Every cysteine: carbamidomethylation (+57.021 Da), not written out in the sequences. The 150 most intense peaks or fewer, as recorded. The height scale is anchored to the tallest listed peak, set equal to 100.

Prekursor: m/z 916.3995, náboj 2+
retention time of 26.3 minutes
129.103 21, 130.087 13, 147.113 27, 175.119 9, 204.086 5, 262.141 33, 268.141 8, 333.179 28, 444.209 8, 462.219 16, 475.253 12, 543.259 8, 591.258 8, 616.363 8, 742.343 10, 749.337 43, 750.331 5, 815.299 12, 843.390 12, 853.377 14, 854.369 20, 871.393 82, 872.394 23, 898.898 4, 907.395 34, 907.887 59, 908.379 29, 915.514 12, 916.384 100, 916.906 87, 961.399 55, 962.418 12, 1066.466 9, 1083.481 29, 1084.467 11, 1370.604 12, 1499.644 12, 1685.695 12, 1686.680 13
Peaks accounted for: 147.113 is y1 +K, 262.141 is y2 +D, 333.179 is y3 +A, 462.219 is y4 +E, 591.258 is y5 +E, 749.337 is y7 +GT, 961.399 is y9 +PD, 543.259 is b4, 742.343 is b6 +QA, 871.393 is b7 +E, 1083.481 is b9 +PD, 1370.604 is b12 +GTE, 1499.644 is b13 +E, 1685.695 is b15 +AD, 129.103 is y1-H2O, 130.087 is y1-NH3, 444.209 is y4-H2O, 268.141 is b2-NH3, 853.377 is b7-H2O, 854.369 is b7-NH3, 1066.466 is b9-NH3, 907.395 is p-H2O 2+, 907.887 is p-NH3 2+, 872.394 is b7 13C
Match: QREEQAEPDGTEEADK
How sure: 99%
Not ruled out: none
PTMs: none
Calculated mass: 1830.7868 Da
Error: -1.3 ppm
Bond coverage: 9 of 15
Protein: Myosin-7 (Myh7, P02564)
Protein positions: 368-383
Species: Rattus norvegicus
Measured neutral mass: 1830.784 Da

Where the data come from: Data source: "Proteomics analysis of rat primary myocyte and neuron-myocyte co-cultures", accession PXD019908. Derived from Rattus norvegicus. Recorded for this sample: material: neonatal cardiomyocyte and sympathetic neuron co-culture cells; treatment: co-culture with sympathetic stellate neurons. Protein cleavage by trypsin. Instrument | Q Exactive.